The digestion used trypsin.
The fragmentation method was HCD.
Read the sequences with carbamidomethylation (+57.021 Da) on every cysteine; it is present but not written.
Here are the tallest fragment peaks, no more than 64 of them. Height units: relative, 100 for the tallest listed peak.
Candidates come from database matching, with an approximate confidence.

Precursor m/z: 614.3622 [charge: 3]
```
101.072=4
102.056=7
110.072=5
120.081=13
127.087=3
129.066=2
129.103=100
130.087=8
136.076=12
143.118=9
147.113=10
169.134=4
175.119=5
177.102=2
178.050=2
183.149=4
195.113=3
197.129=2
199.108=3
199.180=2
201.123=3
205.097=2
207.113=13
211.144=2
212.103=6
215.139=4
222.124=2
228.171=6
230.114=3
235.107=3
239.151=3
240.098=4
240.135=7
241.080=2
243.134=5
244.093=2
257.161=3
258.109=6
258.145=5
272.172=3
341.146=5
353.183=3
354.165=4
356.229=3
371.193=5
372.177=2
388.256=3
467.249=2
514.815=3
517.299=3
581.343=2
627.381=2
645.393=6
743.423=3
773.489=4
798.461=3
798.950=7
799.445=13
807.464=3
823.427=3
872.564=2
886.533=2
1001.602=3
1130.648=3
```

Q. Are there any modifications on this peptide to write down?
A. No modifications to list.

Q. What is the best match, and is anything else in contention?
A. VKQELLEEVKKELQK
Probability: 0.99
Lower-ranked matches: nothing close

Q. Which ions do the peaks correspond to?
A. 101.072 is immonium Q; 102.056 is immonium E; 129.103 is y1-18; 130.087 is y1-17; 147.113 is y1; 211.144 is b2-17; 228.171 is b2; 257.161 is y2-18; 258.145 is y2-17; 353.183 is QEL-18 internal; 354.165 is LEE-18 internal; 356.229 is b3; 371.193 is QEL internal; 372.177 is LEE internal; 388.256 is y3; 517.299 is y4; 581.343 is y14(3+); 627.381 is y5-18; 645.393 is y5; 743.423 is y12(2+); 773.489 is y6; 798.461 is y13-18(2+); 798.950 is y13-17(2+); 807.464 is y13(2+); 872.564 is y7; 1001.602 is y8; 1130.648 is y9